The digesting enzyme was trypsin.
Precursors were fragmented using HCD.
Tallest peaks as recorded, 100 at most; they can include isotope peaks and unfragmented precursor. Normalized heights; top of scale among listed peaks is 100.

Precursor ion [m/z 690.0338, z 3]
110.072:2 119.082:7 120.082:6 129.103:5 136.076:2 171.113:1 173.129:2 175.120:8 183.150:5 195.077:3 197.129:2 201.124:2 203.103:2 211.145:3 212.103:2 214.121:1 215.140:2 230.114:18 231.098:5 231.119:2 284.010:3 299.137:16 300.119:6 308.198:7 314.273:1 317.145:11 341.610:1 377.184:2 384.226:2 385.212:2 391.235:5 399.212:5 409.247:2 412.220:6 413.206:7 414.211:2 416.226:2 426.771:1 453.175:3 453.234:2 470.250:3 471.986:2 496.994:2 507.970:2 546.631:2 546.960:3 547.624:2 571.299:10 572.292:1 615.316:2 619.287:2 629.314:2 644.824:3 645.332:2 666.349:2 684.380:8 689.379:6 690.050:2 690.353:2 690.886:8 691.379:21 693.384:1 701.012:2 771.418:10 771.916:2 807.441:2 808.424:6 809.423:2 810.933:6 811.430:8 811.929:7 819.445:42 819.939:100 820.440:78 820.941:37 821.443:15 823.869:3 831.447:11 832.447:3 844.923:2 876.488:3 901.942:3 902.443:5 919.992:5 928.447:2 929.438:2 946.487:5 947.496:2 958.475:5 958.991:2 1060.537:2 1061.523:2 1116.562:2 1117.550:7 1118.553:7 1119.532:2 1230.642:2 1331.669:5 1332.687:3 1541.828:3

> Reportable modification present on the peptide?
Affirmative: deamidation on N12.

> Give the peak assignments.
175.120 [y1 +R]; 399.212 [y3 +SH]; 470.250 [y4 +A]; 571.299 [y5 +T]; 684.380 [y6 +L]; 831.447 [y7 +F]; 416.226 [y7(2+)]; 946.487 [y8 +N[Deamidated]]; 1060.537 [y9 +N]; 1117.550 [y10 +G]; 1230.642 [y11 +L]; 1331.669 [y12 +T]; 666.349 [y12(2+)]; 1541.828 [y14 +PI]; 771.418 [y14(2+)]; 819.939 [y15(2+) +P]; 876.488 [y16(2+) +L]; 919.992 [y17(2+) +S]; 230.114 [b2 +TQ]; 317.145 [b3 +S]; 928.447 [y8-H2O]; 929.438 [y8-NH3]; 810.933 [y15-H2O(2+)]; 811.430 [y15-NH3(2+)]; 212.103 [b2-H2O]; 299.137 [b3-H2O]; 300.119 [b3-NH3]; 412.220 [b4-H2O]; 413.206 [b4-NH3]; 171.113 [internal-LG]; 173.129 [internal-SL-CO]; 183.150 [internal-LP-CO]; 197.129 [internal-IT-H2O]; 201.124 [internal-SL]; 211.145 [internal-LP]; 215.140 [internal-IT]; 308.198 [internal-LPP]; 409.247 [internal-PPIT]; 110.072 [H immonium]; 120.082 [F immonium]; 231.119 [b2 M+1]; 414.211 [b4-NH3 M+1]; 771.916 [y14(2+) M+1]; 811.929 [y15-NH3(2+) M+1]; 820.440 [y15(2+) M+1]; 820.941 [y15(2+) M+2]; 821.443 [y15(2+) M+3]; 832.447 [y7 M+1]; 947.496 [y8 M+1]; 1118.553 [y10 M+1]

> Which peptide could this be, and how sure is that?
TQSLPPITLGNN[Deamidated]FLTASHR
Estimated probability: 0.95
Other contenders: none found

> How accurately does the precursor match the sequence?
The calculated m/z equals 690.0322; accordingly, the error equals +2.3 ppm.